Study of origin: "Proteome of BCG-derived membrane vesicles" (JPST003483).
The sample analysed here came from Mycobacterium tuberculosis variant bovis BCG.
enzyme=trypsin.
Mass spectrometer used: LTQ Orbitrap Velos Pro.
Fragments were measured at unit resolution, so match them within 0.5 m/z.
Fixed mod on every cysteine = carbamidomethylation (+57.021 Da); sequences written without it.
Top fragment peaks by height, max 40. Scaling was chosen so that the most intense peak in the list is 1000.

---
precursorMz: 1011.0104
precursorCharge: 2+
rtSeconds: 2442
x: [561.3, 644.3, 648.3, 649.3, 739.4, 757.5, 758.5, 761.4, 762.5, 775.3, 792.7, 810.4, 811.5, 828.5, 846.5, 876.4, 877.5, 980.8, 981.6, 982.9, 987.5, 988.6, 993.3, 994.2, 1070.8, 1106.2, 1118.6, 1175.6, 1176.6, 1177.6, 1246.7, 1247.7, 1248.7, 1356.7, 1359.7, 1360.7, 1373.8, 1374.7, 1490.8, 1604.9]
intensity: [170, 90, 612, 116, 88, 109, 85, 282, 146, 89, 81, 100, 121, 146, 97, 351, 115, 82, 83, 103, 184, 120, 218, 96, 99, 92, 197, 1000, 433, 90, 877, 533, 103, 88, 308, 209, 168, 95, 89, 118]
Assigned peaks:
y(5) 561.3
y(6) +S 648.3
y(7) +I 761.4
y(8) +D 876.4
y(10) +LE 1118.6
y(11) +G 1175.6
y(12) +A 1246.7
y(13) +I 1359.7
y(14) +M 1490.8
y(15) +N 1604.9
b(7) 775.3
b(8) +A 846.5
b(13) 1373.8
y(9)-H2O 987.5
b(6)-H2O 644.3
b(7)-H2O 757.5
b(8)-H2O 828.5
b(13)-NH3 1356.7
y(6) isotope 649.3
y(7) isotope 762.5
y(8) isotope 877.5
y(9)-H2O isotope 988.6
y(11) isotope 1176.6
y(12) isotope 1247.7
y(13) isotope 1360.7
b(13) isotope 1374.7
Best candidate: TTTLNMIAGLEDISSGELR, firm
Monoisotopic mass: 2020.0147 Da
Error: -4.2 ppm
Cleavages seen: 10 of 18
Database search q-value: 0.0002
Protein's organism: Mycobacterium tuberculosis
Measured neutral mass: 2020.006 Da